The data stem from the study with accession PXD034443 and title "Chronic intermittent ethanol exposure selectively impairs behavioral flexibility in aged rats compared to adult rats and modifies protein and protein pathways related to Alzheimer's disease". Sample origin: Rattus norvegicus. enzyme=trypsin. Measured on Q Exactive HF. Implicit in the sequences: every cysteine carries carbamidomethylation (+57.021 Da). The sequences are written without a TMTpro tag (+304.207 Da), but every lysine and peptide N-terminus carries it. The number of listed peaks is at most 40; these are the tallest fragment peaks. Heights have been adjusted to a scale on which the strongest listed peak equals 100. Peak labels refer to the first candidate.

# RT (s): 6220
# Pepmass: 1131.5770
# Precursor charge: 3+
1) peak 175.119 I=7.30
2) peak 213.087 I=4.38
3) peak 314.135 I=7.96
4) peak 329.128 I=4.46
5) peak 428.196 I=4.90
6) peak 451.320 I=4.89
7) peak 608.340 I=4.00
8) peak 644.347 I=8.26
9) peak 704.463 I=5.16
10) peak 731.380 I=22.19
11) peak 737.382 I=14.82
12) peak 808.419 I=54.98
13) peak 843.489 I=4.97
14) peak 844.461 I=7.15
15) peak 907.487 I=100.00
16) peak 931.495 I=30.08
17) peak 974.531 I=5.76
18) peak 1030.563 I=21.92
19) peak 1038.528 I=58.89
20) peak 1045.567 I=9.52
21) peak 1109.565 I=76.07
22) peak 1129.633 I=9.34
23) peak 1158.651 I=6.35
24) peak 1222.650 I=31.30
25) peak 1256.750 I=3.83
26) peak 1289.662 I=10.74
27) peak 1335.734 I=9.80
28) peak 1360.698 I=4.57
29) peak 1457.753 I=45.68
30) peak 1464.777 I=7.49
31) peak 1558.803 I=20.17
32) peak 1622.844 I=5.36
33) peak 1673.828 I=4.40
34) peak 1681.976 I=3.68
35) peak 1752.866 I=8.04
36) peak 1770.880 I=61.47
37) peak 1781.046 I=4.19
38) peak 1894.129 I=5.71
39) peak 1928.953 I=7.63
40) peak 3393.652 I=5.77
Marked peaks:
175.12 → y1
213.09 → PD internal
314.14 → TPD internal
329.13 → PAC internal
428.20 → PACV internal
608.34 → b3
644.35 → y6
731.38 → y7
737.38 → b4
808.42 → b5
843.49 → b6-CH4SO
844.46 → y8
907.49 → b6
931.50 → y9
974.53 → b7-CH4SO
1030.56 → y10
1038.53 → b7
1045.57 → b8-CH4SO
1109.57 → b8
1129.63 → y11
1158.65 → b9-CH4SO
1222.65 → b9
1289.66 → y12
1335.73 → b10
1360.70 → y13
1457.75 → y14
1464.78 → b11
1558.80 → y15
1622.84 → b13
1673.83 → y16
1752.87 → y17-H2O
1770.88 → y17
1928.95 → y19
Likeliest peptide: M(+15.99)GVEAVMALLEGTPDTPACVVSLSGNQAVR
Certainty: very strong, 99%
Monoisotopic mass: 3391.7110 Da; Share of listed intensity explained: 95%; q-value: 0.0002; Measured neutral mass: 3391.709 Da; Order not shown by the fragments: M1-V3, G12-T13, G25-V29